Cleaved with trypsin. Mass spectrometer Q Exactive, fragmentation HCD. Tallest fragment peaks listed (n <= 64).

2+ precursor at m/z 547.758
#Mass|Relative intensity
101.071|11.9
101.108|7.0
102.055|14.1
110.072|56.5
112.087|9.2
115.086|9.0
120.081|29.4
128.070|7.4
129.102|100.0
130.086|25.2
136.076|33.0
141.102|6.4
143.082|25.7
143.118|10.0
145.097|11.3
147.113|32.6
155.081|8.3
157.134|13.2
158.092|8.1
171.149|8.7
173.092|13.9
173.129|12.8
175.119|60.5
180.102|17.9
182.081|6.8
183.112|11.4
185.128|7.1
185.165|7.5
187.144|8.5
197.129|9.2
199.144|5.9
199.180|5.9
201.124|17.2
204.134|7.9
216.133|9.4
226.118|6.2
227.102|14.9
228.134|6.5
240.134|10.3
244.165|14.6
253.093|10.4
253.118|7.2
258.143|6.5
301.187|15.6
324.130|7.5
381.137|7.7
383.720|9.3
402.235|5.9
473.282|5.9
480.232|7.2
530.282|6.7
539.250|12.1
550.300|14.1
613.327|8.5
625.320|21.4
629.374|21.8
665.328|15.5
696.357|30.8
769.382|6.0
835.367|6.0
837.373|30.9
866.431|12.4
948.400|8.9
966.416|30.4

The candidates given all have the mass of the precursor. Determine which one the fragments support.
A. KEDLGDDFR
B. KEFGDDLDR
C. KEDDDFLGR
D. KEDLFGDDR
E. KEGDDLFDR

E, sequence KEGDDLFDR. Number of matched b and y ions: 4 for A, 4 for B, 4 for C, 4 for D and 6 for E.

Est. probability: 0.99
Explained peaks: 101.11 a1; 102.06 imm E; 112.09 imm R-NH3; 120.08 imm F; 158.09 y1-NH3; 175.12 y1; 240.13 b2-H2O; 258.14 b2; 539.25 parent-NH3++; 550.30 y4; 665.33 y5; 837.37 y7; 948.40 y8-H2O; 966.42 y8